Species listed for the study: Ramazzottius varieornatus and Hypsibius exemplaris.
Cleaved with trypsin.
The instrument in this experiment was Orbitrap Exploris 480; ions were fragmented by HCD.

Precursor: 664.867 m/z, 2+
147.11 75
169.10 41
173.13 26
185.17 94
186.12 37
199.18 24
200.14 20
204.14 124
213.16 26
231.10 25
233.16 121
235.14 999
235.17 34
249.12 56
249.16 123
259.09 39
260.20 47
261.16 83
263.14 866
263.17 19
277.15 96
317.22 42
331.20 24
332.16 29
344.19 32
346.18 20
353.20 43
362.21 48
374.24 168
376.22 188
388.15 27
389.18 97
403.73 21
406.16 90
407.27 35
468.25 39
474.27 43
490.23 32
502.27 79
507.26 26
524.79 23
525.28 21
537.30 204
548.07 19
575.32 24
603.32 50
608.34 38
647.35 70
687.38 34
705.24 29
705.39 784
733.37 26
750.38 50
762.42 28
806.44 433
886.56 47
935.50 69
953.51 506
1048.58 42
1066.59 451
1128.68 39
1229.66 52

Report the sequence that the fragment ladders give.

The precursor sits at m/z 664.867 with charge 2+, so the neutral mass is 1327.719 Da.

y series, read from the C-terminus, beginning at water plus a proton (19.018):
y1 147.11: +128.09 = K
y2 204.14: +57.03 = G
y3 317.22: +113.08 = L/I
y4 374.24: +57.02 = G
y5 537.30: +163.06 = Y
y6 608.34: +71.04 = A
y7 705.39: +97.05 = P
y8 806.44: +101.05 = T
y9 953.51: +147.07 = F
y10 1066.59: +113.08 = L/I
y11 1229.66: +163.07 = Y
Gap between the last y ion and the whole peptide (MH+): 99.07 = V

b ladder, read from the N-terminal end, beginning with a proton (1.007):
b2 263.14: +262.13 = a gap consistent with V + Y
b3 376.22: +113.08 = L/I

matched_peptide = VYLFTPAYGIGK; calculated_mass = 1327.718 Da. Caveat: nothing in these steps tells L from I.

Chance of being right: 0.99
Ions assigned: 147.11: y1 | 169.10: internal-PA | 186.12: y2-H2O | 204.14: y2 | 233.16: internal-LF-CO | 235.14: a2 | 249.12: internal-FT | 249.16: internal-YL-CO | 261.16: internal-LF | 263.14: b2 | 277.15: internal-YL | 317.22: y3 | 332.16: internal-PAY | 346.18: internal-FTP | 353.20: y7^2 | 362.21: internal-LFT | 374.24: y4 | 376.22: b3 | 389.18: internal-PAYG | 403.73: y8^2 | 468.25: y9-H2O^2 | 502.27: internal-PAYGI | 524.79: y10-H2O^2 | 525.28: internal-YLFT | 537.30: y5 | 608.34: y6 | 705.39: y7 | 806.44: y8 | 935.50: y9-H2O | 953.51: y9 | 1048.58: y10-H2O | 1066.59: y10 | 1229.66: y11